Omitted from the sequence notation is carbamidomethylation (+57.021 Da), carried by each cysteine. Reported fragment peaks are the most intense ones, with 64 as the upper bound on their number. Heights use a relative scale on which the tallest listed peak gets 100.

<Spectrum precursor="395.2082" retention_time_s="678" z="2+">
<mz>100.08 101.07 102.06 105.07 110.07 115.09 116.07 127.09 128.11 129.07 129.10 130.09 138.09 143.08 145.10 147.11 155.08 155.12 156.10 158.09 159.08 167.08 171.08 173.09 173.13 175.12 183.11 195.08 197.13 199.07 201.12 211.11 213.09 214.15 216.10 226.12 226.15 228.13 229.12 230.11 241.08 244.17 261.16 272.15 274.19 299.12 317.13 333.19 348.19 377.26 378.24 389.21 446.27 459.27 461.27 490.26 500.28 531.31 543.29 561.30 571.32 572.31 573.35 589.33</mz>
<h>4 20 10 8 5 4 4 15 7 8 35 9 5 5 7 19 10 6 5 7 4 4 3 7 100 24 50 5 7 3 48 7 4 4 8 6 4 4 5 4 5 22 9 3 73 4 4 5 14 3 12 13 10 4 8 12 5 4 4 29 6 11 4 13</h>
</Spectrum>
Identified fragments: 175.12 y(1), 274.19 y(2), 389.21 y(3), 490.26 y(4), 561.30 y(5), 229.12 b(2), 158.09 y(1)-NH3, 543.29 y(5)-H2O, 272.15 y(5)-H2O^2, 211.11 b(2)-H2O, 102.06 a(1), 201.12 a(2)
Proposed peptide: EVATDVR (99%)
Modified residues: none | Chemical formula: C32H56N10O13 | Calculated monoisotopic mass: 788.4028 Da | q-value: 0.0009 | Observed mass: 788.402 Da

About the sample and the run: The sample derives from Homo sapiens. Sample conditions: strain: SH-SY5Y; material: cells; genotype: TurboID-TDP43 wild type; extract: streptavidin pull-down. The digestion used trypsin. Fragmentation by HCD; spectra measured on Q Exactive.